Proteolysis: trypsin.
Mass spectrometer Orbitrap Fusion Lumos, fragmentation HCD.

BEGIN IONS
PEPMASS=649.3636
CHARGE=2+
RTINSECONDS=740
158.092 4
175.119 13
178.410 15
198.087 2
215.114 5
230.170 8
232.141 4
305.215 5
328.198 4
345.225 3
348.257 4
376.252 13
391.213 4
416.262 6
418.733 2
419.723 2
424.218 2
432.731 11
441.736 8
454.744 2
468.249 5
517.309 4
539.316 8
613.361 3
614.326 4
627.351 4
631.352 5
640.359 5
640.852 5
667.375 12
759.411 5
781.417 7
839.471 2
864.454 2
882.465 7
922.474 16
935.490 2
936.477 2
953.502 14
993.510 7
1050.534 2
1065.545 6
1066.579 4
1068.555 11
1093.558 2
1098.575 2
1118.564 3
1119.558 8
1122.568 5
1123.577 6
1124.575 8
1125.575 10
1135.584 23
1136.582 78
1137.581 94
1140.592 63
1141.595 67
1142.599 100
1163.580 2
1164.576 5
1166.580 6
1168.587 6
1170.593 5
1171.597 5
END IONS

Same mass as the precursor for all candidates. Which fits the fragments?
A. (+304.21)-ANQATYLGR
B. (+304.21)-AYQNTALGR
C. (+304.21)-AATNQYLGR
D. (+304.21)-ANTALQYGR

B. Per candidate, the matched b and y ions number 7 for A, 15 for B, 7 for C and 5 for D.

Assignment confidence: secure, 99%
Annotation: 158.092 -> y1-NH3, 175.119 -> y1, 215.114 -> y2-NH3, 232.141 -> y2, 305.215 -> whole tag, 328.198 -> y3-NH3, 345.225 -> y3, 348.257 -> a1, 376.252 -> b1, 416.262 -> y4, 517.309 -> y5, 539.316 -> b2, 614.326 -> y6-NH3, 631.352 -> y6, 640.359 -> precursor-H2O(2+), 640.852 -> precursor-NH3(2+), 667.375 -> b3, 759.411 -> y7, 781.417 -> b4, 864.454 -> b5-H2O, 882.465 -> b5, 922.474 -> y8, 935.490 -> b6-H2O, 936.477 -> b6-NH3, 953.502 -> b6, 1066.579 -> b7